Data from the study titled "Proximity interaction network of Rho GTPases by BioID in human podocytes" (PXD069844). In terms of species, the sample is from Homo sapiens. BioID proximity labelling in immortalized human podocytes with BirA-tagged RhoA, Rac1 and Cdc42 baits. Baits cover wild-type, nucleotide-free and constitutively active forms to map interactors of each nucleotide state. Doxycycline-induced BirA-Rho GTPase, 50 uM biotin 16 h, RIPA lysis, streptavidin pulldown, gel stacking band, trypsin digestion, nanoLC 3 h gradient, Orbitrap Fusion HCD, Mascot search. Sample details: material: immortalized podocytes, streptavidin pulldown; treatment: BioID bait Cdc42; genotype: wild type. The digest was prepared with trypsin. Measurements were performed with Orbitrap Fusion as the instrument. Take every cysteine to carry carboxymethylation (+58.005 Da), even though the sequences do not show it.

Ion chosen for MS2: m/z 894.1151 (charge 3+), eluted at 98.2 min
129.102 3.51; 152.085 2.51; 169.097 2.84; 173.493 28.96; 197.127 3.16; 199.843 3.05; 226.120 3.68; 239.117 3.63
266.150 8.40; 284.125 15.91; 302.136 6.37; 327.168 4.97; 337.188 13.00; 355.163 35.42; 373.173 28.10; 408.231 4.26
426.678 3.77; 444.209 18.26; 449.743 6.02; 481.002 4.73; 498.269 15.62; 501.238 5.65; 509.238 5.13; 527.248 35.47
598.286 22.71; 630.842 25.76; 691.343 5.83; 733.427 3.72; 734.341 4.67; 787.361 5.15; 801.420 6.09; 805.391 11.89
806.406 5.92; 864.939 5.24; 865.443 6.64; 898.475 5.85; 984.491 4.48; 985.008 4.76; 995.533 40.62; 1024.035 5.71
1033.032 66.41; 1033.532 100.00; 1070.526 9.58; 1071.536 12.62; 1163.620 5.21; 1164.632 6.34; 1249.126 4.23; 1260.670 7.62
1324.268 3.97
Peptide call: [+42.0106]-SATAATAPPAAPAGEGGPPAPPPNLTSNR
Posterior probability: 90%
Alternative assignments: nothing close
Mods: acetylation on the N-terminus | Theoretical neutral mass: 2679.3253 Da | Bond coverage: 11 of 28 | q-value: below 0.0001 | Precursor neutral mass: 2679.323 Da | Order not fixed by the main ion series: S1-T3, T6-A7, P9-A11, P12-G17, P19-A20, P23-R29
Identified fragments: 169.10 int. AP | 226.12 int. PAG | 266.15 int. APP | 284.13 b_3-H2O+ | 302.14 b_3+ | 337.19 int. APPA | 355.16 b_4-H2O+ | 373.17 b_4+ | 444.21 b_5+ | 449.74 y_8++ | 498.27 y_9++ | 527.25 b_6-H2O+ | 598.29 b_7-H2O+ | 630.84 y_12++ | 801.42 y_7+ | 864.94 y_18++ | 865.44 y_18++ isotope | 898.48 y_8+ | 984.49 y_21++ | 995.53 y_9+ | 1024.04 y_22-H2O++ | 1033.03 y_22++ | 1033.53 y_22++ isotope | 1163.62 y_11+ | 1164.63 y_11+ isotope | 1260.67 y_12+